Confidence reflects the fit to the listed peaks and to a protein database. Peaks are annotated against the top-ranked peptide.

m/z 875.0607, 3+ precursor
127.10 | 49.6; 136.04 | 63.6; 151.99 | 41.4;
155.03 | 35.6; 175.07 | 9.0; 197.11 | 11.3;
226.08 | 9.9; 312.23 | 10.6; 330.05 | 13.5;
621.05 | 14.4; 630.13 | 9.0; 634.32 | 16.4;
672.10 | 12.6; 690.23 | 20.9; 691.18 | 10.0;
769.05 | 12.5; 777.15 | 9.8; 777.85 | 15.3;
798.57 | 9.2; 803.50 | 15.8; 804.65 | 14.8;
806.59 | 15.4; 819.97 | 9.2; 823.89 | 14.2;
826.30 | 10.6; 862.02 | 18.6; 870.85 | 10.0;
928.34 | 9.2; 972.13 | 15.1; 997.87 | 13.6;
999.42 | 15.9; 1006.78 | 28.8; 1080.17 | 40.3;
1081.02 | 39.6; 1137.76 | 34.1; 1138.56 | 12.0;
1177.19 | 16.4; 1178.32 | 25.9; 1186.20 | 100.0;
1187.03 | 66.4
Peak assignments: nothing assigned
Proposed peptides: no reliable match
Measured neutral mass: 2622.160 Da

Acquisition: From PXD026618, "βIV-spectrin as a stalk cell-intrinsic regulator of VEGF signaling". Biological source: Mus musculus. Sample details: material: endothelial cells; extract: phosphopeptide enrichment, TiO2. What were the spectra measured on? Orbitrap Fusion Lumos. Fragment m/z values are accurate only to about 0.5.